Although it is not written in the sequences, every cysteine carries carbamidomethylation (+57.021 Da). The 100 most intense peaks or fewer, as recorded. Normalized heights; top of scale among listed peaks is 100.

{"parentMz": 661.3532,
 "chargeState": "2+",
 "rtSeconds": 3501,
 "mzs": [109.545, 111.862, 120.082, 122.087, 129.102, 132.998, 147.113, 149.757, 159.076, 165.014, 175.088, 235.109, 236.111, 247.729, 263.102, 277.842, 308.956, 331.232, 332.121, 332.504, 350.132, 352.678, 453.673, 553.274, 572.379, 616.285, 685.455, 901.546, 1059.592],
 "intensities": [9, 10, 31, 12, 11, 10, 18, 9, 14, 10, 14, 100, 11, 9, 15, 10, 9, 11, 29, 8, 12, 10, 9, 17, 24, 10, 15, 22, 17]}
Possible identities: {"DFSASELGAIAIK": 0.99}
Molecular formula: C59H96N14O20
Matched intensity: 68%
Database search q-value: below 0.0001
Taxon: Mycobacterium tuberculosis
Measured neutral mass: 1320.692 Da
Fragment assignments:
m/z 120.082: Imm-F
m/z 129.102: y1-H2O
m/z 147.113: y1
m/z 159.076: int. SA
m/z 235.109: a2
m/z 236.111: a2 iso1
m/z 263.102: b2
m/z 331.232: y3
m/z 332.121: b3-H2O
m/z 350.132: b3
m/z 572.379: y6
m/z 685.455: y7
m/z 901.546: y9
m/z 1059.592: y11

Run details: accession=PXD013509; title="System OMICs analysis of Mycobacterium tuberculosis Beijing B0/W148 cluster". The sample under study is from Mycobacterium tuberculosis. Recorded for this sample: material: cells; medium: Middlebrook 7H9 with OADC; extract: whole-cell lysate, in-gel trypsin digest. Peptides were generated by digestion with trypsin. MS instrument: Q Exactive.